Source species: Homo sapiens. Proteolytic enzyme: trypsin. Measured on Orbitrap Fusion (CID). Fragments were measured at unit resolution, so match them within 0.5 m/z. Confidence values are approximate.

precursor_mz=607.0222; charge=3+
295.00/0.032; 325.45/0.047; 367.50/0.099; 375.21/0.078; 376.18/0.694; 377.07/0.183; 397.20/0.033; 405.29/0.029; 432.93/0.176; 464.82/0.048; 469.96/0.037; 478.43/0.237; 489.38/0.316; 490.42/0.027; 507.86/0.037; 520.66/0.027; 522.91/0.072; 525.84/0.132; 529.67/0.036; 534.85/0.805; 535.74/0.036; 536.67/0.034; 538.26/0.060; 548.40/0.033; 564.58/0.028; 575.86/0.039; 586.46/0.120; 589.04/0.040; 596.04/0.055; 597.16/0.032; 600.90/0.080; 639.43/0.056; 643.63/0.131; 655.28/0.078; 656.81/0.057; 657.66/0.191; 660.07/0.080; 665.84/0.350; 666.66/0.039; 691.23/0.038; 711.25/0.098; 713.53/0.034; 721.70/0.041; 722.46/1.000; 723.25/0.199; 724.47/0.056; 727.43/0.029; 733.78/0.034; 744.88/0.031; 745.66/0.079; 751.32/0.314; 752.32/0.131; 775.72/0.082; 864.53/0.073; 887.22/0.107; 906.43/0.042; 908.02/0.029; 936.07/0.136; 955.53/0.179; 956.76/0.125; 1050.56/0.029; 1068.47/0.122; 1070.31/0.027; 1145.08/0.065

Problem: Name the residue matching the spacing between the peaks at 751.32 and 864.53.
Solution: For a gap of 113.21, the match is leucine or isoleucine (L/I), with residue mass 113.08.

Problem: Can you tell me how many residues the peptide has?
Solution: It contains 11 residues.

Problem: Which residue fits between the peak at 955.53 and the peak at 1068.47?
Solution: Peak-to-peak difference 112.94; matches leucine or isoleucine (L/I), residue mass 113.08.

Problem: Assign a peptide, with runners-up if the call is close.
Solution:
1) (tmt)-NWNTPIIFDLK(tmt) - 99%

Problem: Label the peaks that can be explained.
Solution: 722.46 (b10 2+), 534.85 (b7 2+), 376.18 (y1), 665.84 (b9 2+), 489.38 (y2 or y6 2+), 751.32 (y4), 478.43 (b6 2+), 377.07 (y1 iso1), 955.53 (b6), 432.93 (y5 2+), 525.84 (b7-H2O 2+), 752.32 (y4 iso1), 1068.47 (b7), 600.90 (precursor-H2O 3+), 864.53 (y5), 1050.56 (b7-H2O)